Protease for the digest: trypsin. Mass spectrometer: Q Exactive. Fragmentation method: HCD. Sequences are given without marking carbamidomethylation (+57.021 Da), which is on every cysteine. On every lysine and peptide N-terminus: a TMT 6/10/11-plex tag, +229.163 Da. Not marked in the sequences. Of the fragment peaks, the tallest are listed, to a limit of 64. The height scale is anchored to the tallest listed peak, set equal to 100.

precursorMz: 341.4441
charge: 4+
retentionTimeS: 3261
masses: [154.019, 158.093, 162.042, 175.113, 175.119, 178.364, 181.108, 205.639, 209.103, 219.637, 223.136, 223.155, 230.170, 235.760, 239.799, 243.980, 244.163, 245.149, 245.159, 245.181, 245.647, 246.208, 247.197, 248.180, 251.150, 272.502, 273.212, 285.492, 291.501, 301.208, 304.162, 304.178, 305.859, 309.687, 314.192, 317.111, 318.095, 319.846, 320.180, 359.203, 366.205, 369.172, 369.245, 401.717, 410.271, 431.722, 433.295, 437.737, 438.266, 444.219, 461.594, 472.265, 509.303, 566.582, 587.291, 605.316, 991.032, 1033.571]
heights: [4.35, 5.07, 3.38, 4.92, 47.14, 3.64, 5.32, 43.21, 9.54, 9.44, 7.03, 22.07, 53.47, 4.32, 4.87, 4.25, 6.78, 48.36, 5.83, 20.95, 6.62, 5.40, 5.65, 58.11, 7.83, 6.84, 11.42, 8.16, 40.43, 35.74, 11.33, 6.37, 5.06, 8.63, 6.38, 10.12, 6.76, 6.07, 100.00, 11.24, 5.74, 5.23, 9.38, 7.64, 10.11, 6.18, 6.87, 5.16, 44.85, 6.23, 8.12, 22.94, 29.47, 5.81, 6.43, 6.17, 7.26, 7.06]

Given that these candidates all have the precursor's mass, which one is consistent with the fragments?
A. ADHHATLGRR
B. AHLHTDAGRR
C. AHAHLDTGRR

AHAHLDTGRR, listed as C.

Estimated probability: 99%
Ions assigned: {"y1 +R": 175.119, "y4(2+) +TGR": 245.149, "y6(2+) +LD": 359.203, "y7(3+) +H": 285.492, "b1 +A": 301.208, "b2 +H": 438.266, "b2(2+)": 219.637, "b3 +A": 509.303, "b6(2+) +HLD": 437.737, "y1-NH3": 158.093, "y2-NH3": 314.192, "y4-NH3": 472.265, "y5-NH3": 587.291, "a1": 273.212, "a2": 410.271, "intact tag": 230.170}